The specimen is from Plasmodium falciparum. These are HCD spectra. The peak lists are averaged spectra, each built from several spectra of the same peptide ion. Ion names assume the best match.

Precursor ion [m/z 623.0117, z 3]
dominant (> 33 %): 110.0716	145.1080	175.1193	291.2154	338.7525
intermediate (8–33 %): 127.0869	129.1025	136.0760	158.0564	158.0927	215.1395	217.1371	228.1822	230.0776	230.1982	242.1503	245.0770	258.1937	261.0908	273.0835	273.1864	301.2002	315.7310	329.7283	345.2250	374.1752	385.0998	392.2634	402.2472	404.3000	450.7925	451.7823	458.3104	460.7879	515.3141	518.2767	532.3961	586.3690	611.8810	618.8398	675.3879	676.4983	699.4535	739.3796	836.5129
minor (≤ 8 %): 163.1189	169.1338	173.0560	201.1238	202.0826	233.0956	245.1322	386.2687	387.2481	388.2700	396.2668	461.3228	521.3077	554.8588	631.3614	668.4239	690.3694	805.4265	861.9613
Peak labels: 291.22 -> y1 | 404.30 -> y2 | 676.50 -> y3 | 338.75 -> y3^2+ | 396.27 -> y4^2+ | 460.79 -> y5^2+ | 618.84 -> y8^2+ | 675.39 -> y9^2+ | 805.43 -> y11^2+ | 258.19 -> b1 | 518.28 -> b3 | 631.36 -> b4 | 451.78 -> y5-H2O^2+ | 230.20 -> a1 | 374.18 -> int(MEL) | 145.11 -> intact tag
Best candidate: (+144.10)-IMELSNDEDK(+144.10)IK(+144.10) - 0.99
PTMs: an iTRAQ 4-plex tag on the N-terminus, an iTRAQ 4-plex tag on K10 and an iTRAQ 4-plex tag on K12 | Formula: C72[13C]9H139N18[15N]3O26S | Share of listed intensity explained: 37% | Order not shown by the fragments: M2-E3, S5-D7